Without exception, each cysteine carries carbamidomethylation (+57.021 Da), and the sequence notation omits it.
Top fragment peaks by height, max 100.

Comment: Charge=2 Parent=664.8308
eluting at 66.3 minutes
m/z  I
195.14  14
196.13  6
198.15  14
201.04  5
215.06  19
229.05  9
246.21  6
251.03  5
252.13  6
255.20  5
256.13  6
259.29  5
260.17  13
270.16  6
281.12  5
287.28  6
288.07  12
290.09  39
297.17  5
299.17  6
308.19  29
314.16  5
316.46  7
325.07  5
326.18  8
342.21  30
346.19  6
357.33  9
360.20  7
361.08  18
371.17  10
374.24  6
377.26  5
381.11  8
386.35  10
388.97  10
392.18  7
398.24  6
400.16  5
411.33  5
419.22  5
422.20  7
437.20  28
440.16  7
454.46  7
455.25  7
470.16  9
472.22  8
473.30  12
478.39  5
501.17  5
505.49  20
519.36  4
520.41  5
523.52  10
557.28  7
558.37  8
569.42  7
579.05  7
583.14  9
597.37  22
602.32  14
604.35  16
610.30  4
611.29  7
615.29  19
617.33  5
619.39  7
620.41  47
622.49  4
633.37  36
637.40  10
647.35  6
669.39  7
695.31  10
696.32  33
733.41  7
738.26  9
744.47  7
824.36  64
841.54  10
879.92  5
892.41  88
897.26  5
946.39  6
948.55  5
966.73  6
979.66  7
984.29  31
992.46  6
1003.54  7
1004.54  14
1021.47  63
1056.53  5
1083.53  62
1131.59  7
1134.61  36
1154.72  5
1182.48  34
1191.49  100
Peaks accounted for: y2 +VK 246.21; y5 +QCV 633.37; y7 +CV 892.41; y8 +E 1021.47; y9 +L 1134.61; y10 +G 1191.49; b2 +HG 195.14; b3 +L 308.19; b4 +E 437.20; b5 +C 597.37; b6 +V 696.32; b7 +Q 824.36; b8 +C 984.29; b9 +V 1083.53; b10 +V 1182.48; y5-H2O 615.29; y8-H2O 1003.54; y8-NH3 1004.54; b4-H2O 419.22
Best match: HGLECVQCVVK
Assignment confidence: near certain
Not ruled out: nothing close
Mods: only the fixed ones
Matched intensity: 49%
Bond coverage: 10 of 10
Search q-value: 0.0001

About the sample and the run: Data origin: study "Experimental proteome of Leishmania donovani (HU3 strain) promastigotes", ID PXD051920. The material is from Leishmania donovani. Experimental condition: strain: HU3; material: promastigote cells; time: mid-logarithmic growth phase; medium: RPMI with 10% fetal bovine serum and hemin. Cleaved with trypsin. Which instrument? LTQ Orbitrap Velos. Fragment m/z values are accurate only to about 0.5.